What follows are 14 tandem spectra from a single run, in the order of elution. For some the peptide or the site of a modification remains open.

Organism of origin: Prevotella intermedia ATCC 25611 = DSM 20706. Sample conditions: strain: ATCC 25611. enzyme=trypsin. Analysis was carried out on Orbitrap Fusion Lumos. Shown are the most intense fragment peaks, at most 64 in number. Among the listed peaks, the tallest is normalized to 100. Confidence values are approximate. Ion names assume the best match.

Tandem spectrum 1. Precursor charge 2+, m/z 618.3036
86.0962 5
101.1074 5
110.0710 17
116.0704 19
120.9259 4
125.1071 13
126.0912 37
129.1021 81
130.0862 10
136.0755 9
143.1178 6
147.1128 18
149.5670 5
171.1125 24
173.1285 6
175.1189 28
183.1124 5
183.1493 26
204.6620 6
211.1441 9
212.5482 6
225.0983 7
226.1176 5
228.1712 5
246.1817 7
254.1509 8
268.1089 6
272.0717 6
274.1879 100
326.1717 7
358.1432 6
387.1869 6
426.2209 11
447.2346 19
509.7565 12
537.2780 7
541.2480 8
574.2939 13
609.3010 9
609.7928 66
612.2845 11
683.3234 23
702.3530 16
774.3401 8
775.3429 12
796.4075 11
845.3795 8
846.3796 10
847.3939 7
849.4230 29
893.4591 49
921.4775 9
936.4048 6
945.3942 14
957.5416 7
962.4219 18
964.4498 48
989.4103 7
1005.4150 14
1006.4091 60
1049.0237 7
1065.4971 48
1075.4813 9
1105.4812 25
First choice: unassigned
Neutral mass: 1234.593 Da

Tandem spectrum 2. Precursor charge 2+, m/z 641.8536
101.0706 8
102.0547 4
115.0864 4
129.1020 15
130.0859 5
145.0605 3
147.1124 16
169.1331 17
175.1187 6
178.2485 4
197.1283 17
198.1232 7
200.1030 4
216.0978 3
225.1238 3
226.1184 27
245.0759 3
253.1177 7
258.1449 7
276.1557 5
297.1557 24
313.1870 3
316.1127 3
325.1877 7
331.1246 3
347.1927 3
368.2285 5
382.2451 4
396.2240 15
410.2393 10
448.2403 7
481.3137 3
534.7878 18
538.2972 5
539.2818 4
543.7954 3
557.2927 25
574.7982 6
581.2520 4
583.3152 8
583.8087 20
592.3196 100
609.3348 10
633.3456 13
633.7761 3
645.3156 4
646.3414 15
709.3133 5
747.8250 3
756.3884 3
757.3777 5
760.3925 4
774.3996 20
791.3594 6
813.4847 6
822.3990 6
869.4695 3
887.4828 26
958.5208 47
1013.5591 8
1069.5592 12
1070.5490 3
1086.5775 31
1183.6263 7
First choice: no confident match
Neutral mass: 1281.693 Da
Seems to contain ions of: SGADEIQQM[Oxidation]MR (2+, m/z 641.28): b2 = 145.0605; y1 = 175.1187; b3 = 216.0978; b4 = 331.1246; y4 = 581.2520; y5 = 709.3133; y6 = 822.3990

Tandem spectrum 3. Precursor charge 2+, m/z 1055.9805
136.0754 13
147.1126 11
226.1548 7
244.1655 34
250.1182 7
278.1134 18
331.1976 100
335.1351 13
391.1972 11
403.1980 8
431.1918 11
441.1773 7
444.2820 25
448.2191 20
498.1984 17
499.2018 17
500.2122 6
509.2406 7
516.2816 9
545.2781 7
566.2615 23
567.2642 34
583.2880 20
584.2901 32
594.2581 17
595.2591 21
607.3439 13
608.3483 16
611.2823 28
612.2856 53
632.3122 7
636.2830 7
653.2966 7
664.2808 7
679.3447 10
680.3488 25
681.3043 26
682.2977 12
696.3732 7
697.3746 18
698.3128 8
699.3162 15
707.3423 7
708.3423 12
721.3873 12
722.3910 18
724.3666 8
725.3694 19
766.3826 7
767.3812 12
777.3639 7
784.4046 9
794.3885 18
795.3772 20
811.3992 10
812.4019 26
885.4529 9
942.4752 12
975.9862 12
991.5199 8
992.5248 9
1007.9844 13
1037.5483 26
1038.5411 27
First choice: unassigned
Neutral mass: 2109.946 Da

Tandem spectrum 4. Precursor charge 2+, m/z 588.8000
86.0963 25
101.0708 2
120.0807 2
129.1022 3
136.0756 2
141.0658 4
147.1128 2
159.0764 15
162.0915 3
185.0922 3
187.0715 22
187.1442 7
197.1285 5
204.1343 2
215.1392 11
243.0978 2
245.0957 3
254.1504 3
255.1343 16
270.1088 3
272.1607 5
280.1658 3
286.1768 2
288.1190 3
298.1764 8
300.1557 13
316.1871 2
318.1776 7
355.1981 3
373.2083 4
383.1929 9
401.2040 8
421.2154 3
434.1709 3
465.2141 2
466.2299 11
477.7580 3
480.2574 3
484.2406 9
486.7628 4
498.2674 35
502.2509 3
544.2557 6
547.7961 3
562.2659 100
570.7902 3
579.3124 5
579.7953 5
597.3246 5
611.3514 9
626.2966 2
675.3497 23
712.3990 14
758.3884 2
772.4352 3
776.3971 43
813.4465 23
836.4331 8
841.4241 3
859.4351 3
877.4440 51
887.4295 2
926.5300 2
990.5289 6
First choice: no peptide assigned
Neutral mass: 1175.585 Da

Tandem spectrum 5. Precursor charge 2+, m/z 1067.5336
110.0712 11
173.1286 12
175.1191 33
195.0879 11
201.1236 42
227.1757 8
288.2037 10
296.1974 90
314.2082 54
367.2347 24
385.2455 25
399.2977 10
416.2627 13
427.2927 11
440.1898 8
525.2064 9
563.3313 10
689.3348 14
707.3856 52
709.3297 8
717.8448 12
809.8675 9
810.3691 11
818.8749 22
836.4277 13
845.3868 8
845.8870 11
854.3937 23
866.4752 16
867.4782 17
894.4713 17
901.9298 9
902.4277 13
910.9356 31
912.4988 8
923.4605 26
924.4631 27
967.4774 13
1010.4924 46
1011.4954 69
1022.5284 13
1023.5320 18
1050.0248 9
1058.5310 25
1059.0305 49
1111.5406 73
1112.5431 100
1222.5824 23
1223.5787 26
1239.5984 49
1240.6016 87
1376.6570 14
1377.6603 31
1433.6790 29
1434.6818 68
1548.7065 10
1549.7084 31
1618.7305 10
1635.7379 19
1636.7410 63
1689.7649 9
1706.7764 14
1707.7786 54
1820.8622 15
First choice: not identified
Neutral mass: 2133.053 Da
Seems to contain ions of: ISILASDGHQTSSEGSFQIR (2+, m/z 1067.03): y1 = 175.1191; b2 = 201.1236; y2 = 288.2037; b3 = 314.2082; y3 = 416.2627; b4 = 427.2927; y4 = 563.3313; y6 = 707.3856; y7 = 836.4277; b9 = 894.4713; y8 = 923.4605; y9 = 1010.4924; b10 = 1022.5284; y10 = 1111.5406; y11 = 1239.5984; y12 = 1376.6570; y13 = 1433.6790; y14 = 1548.7065; y15 = 1635.7379; y16 = 1706.7764

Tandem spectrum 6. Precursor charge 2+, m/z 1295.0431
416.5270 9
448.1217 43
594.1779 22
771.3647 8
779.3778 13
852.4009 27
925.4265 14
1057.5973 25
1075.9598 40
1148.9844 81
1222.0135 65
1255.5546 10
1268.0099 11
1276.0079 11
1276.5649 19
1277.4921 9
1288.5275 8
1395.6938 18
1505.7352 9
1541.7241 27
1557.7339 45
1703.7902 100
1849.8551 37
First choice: no peptide assigned
Neutral mass: 2588.072 Da

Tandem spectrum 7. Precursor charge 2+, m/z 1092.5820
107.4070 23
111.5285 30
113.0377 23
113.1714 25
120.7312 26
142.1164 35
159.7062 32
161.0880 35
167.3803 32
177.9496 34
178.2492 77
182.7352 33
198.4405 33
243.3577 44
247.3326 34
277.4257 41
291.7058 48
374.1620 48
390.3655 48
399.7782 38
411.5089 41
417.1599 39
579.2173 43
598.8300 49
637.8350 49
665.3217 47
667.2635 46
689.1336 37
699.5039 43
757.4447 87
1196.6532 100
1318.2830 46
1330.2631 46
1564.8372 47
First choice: unknown
Neutral mass: 2183.149 Da

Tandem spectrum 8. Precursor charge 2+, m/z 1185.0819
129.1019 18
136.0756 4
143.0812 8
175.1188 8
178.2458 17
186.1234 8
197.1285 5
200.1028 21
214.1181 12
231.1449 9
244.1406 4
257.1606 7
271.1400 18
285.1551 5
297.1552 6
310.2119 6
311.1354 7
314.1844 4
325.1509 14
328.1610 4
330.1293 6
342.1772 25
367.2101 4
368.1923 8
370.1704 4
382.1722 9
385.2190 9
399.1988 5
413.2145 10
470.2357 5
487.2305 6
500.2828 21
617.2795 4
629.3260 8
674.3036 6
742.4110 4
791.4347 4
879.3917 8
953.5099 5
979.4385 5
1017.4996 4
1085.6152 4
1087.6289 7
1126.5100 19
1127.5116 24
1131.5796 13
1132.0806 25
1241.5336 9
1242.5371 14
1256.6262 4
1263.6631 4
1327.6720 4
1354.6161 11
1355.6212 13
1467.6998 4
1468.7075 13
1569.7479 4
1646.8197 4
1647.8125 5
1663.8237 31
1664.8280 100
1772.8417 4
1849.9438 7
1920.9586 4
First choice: not identified
Neutral mass: 2368.149 Da

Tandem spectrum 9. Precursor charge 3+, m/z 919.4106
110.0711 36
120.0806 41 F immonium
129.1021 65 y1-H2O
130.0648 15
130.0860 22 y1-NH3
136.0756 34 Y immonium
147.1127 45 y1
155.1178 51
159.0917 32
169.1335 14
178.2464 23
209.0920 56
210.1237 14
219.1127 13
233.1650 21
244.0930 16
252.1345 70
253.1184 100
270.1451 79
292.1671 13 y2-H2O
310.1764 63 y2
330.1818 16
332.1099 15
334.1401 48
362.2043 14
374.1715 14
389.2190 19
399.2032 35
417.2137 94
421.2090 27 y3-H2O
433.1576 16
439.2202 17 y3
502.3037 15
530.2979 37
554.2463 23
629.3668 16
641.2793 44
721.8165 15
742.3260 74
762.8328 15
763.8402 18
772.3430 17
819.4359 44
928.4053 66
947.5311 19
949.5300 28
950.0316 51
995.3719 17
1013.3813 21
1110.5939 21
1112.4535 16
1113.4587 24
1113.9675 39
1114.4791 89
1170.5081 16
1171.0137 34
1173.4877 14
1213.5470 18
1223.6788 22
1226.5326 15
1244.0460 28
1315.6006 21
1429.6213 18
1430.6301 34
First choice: ALDSETTPSDFYYAIGEDDAREYK (long shot, 20%); KLNTYHQDWENYVGIQM[Oxidation]DDENK (long shot, 15%)
The fragments do not clearly separate these candidates.
Neutral mass: 2755.210 Da

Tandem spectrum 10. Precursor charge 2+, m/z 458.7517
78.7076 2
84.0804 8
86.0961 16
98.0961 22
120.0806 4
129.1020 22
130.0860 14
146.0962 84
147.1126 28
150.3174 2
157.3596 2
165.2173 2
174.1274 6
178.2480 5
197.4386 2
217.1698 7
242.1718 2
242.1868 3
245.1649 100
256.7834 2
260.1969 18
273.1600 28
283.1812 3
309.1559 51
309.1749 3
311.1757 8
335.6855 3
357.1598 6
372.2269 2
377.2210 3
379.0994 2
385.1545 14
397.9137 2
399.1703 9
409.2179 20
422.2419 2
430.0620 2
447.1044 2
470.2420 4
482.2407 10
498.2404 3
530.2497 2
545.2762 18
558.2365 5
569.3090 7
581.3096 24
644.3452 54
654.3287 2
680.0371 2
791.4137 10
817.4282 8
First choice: no confident match
Neutral mass: 915.489 Da

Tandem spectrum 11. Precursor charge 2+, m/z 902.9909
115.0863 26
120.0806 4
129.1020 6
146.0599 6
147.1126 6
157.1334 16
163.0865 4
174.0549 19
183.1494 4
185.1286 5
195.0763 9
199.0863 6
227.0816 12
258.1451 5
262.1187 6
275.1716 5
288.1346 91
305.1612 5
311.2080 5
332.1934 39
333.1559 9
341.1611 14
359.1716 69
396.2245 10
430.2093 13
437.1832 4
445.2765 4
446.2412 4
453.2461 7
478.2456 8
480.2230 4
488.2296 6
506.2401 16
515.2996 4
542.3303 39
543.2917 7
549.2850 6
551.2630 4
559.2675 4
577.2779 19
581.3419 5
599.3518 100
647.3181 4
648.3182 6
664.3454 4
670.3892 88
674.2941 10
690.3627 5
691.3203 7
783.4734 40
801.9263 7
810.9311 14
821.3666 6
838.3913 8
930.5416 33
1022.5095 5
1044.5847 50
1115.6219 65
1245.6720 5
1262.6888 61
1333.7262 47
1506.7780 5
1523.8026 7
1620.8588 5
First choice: no confident match
Neutral mass: 1803.967 Da

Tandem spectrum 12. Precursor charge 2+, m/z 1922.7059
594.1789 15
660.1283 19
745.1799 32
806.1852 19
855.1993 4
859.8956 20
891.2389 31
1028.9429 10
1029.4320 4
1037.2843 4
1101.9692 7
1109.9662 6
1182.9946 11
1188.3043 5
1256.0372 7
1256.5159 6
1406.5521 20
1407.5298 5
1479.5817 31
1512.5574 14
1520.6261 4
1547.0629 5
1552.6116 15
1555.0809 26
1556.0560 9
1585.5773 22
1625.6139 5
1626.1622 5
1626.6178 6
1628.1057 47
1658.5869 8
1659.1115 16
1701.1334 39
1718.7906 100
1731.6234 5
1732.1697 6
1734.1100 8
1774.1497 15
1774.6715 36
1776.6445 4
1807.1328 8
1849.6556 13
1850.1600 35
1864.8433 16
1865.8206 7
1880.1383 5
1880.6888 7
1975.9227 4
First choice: unknown
Neutral mass: 3843.397 Da

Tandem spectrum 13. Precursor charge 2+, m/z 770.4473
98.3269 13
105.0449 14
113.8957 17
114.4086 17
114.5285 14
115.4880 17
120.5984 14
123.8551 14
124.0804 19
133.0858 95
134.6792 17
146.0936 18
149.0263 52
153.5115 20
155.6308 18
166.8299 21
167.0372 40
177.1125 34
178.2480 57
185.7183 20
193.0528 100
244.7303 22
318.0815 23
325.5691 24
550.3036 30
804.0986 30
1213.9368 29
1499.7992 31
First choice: not identified
Neutral mass: 1538.880 Da

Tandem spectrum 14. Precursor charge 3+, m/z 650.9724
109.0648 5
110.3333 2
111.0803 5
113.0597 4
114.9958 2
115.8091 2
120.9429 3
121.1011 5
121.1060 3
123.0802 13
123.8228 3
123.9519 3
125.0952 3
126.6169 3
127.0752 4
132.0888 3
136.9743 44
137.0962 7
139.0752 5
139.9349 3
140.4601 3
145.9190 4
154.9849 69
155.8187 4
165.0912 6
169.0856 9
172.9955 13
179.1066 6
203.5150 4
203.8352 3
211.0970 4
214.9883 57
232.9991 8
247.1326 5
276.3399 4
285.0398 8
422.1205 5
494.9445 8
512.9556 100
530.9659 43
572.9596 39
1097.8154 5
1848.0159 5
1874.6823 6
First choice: not identified
Neutral mass: 1949.895 Da